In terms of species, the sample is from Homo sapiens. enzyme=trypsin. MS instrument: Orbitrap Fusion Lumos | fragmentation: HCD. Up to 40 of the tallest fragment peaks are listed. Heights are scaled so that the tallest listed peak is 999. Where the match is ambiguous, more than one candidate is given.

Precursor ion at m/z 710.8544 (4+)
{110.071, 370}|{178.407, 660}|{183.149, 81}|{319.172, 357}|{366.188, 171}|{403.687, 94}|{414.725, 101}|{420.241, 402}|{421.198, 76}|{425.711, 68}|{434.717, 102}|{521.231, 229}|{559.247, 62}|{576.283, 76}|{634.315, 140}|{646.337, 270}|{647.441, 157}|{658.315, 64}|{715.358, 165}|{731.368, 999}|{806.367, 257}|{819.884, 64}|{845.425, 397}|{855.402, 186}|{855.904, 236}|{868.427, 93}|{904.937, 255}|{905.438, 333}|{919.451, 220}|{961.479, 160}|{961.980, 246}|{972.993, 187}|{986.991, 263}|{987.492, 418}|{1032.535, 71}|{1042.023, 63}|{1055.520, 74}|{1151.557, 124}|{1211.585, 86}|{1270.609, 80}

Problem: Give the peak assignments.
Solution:
| m/z | ion |
|---|---|
| 319.17 | y3 +GSR |
| 521.23 | y5 +SD |
| 634.32 | y6 +L |
| 731.37 | y7 +P |
| 366.19 | y7 2+ |
| 868.43 | y8 +H |
| 434.72 | y8 2+ |
| 1151.56 | y10 +PW |
| 576.28 | y10 2+ |
| 819.88 | y14 2+ |
| 855.40 | y15 2+ +A |
| 904.94 | y16 2+ +V |
| 961.48 | y17 2+ +L |
| 420.24 | b1 +[TMTpro]-D |
| 646.34 | b3 +PE |
| 806.37 | b4 +C[Carbamidomethyl] |
| 919.45 | b5 +L |
| 1032.54 | b6 +L |
| 845.43 | b12 2+ |
| 986.99 | b14 2+ +PW |
| 1055.52 | b15 2+ +H |
| 425.71 | y8-H2O 2+ |
| 421.20 | internal PWH |
| 110.07 | H immonium |
| 855.90 | y15 2+ iso1 |
| 905.44 | y16 2+ iso1 |
| 961.98 | y17 2+ iso1 |
| 987.49 | b14 2+ iso1 |

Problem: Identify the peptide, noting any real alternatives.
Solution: [TMTpro]-DPEC[Carbamidomethyl]LLVATDRDPWHPLSDGSR
Match confidence: 99%
Other contenders: nothing close

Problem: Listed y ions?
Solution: y3, y5, y6, y7, y8, y10, y14, y15, y16 and y17.